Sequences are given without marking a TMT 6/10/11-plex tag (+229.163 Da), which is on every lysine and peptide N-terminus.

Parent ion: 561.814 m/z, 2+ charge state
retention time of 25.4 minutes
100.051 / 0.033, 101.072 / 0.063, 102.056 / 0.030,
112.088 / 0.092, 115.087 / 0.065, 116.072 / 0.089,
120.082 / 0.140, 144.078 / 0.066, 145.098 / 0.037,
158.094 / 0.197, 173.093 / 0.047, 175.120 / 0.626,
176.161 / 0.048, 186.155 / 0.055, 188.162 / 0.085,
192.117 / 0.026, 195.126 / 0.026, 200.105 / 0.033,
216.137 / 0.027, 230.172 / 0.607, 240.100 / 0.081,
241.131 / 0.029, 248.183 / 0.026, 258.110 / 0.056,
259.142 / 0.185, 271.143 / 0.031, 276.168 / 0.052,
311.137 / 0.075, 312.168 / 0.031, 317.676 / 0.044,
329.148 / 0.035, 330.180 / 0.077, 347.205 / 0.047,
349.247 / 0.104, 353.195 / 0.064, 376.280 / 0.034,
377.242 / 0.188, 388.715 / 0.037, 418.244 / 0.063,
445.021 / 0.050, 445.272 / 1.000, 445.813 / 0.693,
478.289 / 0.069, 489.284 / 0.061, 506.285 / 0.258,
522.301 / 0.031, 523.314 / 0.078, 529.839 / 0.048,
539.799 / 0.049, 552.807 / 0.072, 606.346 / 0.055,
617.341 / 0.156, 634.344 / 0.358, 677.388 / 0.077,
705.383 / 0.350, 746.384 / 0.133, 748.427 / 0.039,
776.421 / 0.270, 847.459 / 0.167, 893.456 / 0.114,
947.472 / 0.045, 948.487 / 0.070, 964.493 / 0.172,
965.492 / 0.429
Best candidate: FEQAAATR
Certainty: confident
Mods: only the fixed ones
Explained intensity: 58%
Backbone bonds with an ion: 7 of 7
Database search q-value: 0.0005
Measured neutral mass: 1121.613 Da
Order taken from the database: none
Peak identities: 175.12 y1 | 230.17 tag ion | 634.34 b3 | 705.38 b4 | 776.42 b5 | 506.29 b2 | 158.09 y1-NH3 | 377.24 b1 | 259.14 y2-NH3 | 847.46 b6 | 617.34 y6 | 120.08 immonium F | 746.38 y7 | 349.25 a1 | 112.09 immonium R-NH3 | 240.10 int. EQ-H2O | 330.18 y3-NH3 | 677.39 a4 | 311.14 int. EQA-H2O | 552.81 p-H2O++ | 478.29 a2 | 101.07 immonium Q | 418.24 y4 | 489.28 y5 | 258.11 int. EQ | 606.35 a3 | 276.17 y2 | 173.09 int. AT | 347.21 y3 | 748.43 a5 | 145.10 int. AT-CO | 329.15 int. EQA | 200.11 int. QA | 271.14 int. QAA | 102.06 immonium E

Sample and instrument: A single TMT-labelled proteomics run of an Erwinia sample, apparently testing acquisition settings (Top10 HCD, isolation width 2, stepped collision energy 45, 60 min gradient). Enzymatic digestion was performed using trypsin. How were the ions fragmented? By HCD.